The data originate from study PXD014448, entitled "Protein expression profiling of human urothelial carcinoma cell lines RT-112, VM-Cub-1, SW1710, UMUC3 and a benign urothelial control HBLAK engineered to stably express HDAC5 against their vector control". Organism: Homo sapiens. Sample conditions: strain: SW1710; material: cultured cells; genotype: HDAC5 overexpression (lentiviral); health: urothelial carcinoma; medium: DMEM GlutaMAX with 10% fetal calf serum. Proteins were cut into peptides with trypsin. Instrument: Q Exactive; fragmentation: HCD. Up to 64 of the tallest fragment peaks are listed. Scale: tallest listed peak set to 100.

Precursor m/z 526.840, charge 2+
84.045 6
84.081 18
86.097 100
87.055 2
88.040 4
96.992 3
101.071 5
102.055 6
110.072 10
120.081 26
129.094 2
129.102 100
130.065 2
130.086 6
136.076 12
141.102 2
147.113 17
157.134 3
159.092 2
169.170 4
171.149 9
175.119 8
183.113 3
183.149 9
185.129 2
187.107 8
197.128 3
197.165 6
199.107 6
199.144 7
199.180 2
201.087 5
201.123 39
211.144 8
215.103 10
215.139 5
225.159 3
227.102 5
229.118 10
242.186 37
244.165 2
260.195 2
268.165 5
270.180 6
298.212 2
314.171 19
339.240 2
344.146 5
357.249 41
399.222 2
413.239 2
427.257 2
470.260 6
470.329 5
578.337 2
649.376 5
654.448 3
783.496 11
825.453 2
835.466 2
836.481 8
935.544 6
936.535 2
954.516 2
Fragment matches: 147.113 -> y1+; 260.195 -> y2+; 357.249 -> y3+; 470.329 -> y4+; 654.448 -> y6+; 783.496 -> y7+; 270.180 -> b2+; 399.222 -> b3+; 470.260 -> b4+; 130.086 -> y1-NH3+; 339.240 -> y3-H2O+; 129.102 -> a1+; 242.186 -> a2+; 157.134 -> internal AL-CO; 183.149 -> internal LP-CO; 185.129 -> internal AL; 201.087 -> internal EA; 211.144 -> internal LP; 298.212 -> internal ALL; 314.171 -> internal LEA; 427.257 -> internal LEAL; 84.045 -> E-H2O immonium; 84.081 -> K-NH3 immonium; 86.097 -> L/I immonium; 102.055 -> E immonium
Peptide: (cam)-VLEALLPLK
Reliability: favoured
Lower-ranked matches: -
Observed mass: 1051.665 Da